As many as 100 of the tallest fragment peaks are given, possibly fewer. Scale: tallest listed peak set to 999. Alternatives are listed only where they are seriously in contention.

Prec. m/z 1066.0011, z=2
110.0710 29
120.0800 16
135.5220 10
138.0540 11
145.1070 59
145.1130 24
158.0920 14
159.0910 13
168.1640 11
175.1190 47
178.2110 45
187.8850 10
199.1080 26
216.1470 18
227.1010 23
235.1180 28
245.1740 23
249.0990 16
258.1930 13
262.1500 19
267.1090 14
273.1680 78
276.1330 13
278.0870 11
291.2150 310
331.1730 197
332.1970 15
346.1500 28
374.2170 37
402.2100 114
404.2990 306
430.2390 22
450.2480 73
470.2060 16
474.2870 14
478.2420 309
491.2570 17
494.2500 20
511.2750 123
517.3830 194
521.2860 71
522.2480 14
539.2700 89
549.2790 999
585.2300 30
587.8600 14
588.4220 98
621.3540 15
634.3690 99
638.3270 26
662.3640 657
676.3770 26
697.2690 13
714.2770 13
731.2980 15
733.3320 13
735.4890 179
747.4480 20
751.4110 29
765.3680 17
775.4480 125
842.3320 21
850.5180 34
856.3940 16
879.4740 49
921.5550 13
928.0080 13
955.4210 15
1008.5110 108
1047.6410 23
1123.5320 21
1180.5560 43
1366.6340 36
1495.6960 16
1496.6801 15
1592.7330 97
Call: (+144.10)-QEHPEWGDEQLFQTSR
Est. probability: 99%
Calculated monoisotopic mass: 2129.9888 Da
Precursor error: -0.6 ppm
Cleavages seen: 14 of 15
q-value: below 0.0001
Protein match: Prostaglandin G/H synthase 2 (Ptgs2, Q05769)
Organism: Mus musculus
Order not fixed by the main ion series: Q13-T14
What each peak is:
110.0710	H immonium
120.0800	F immonium
158.0920	y(1)-NH3
159.0910	W immonium
175.1190	y(1)
245.1740	a(1)
262.1500	y(2)
273.1680	b(1)
374.2170	a(2)
402.2100	b(2)
470.2060	internal PEWG
491.2570	y(4)
511.2750	a(3)
522.2480	b(3)-NH3
539.2700	b(3)
585.2300	internal PEWGD
638.3270	y(5)
714.2770	internal PEWGDE
751.4110	y(6)
765.3680	b(5)
856.3940	y(14)-H2O 2+
879.4740	y(7)
1008.5110	y(8)
1123.5320	y(9)
1180.5560	y(10)
1366.6340	y(11)
1495.6960	y(12)
1592.7330	y(13)

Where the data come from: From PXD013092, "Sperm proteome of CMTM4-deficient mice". The sample was prepared from Mus musculus. Sample details: material: sperm; itraq mix: Cmtm4 knockout and wild type. Digestion enzyme: trypsin. Mass spectrometer used: Q Exactive.